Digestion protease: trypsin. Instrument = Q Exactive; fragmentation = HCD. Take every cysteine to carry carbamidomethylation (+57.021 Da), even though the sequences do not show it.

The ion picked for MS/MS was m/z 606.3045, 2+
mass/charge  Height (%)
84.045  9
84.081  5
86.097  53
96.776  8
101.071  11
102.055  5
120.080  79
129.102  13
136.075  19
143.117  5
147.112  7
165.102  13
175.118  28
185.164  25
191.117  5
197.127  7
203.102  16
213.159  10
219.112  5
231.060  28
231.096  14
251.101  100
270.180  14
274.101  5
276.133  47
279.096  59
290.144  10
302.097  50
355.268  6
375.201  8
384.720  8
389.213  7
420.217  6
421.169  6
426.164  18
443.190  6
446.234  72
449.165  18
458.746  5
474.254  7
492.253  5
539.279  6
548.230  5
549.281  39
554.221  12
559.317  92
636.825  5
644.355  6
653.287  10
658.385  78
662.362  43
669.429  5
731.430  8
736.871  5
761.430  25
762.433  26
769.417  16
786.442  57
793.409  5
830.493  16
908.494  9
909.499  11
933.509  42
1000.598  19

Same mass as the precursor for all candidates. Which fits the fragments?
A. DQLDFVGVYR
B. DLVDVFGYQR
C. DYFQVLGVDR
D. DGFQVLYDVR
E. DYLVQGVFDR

(C)

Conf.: 99%
Assigned peaks: {"175.12": "y1 +R", "290.14": "y2 +D", "389.21": "y3 +V", "446.23": "y4 +G", "559.32": "y5 +L", "658.39": "y6 +V", "786.44": "y7 +Q", "933.51": "y8 +F", "279.10": "b2 +DY", "426.16": "b3 +F", "554.22": "b4 +Q", "653.29": "b5 +V", "769.42": "y7-NH3", "384.72": "y7-H2O++", "458.75": "y8-NH3++", "251.10": "a2", "185.16": "internal VL-CO", "213.16": "internal VL", "270.18": "internal VLG", "276.13": "internal FQ", "375.20": "internal FQV", "84.05": "immonium Q-NH3", "86.10": "immonium L/I", "101.07": "immonium Q", "120.08": "immonium F", "136.08": "immonium Y"}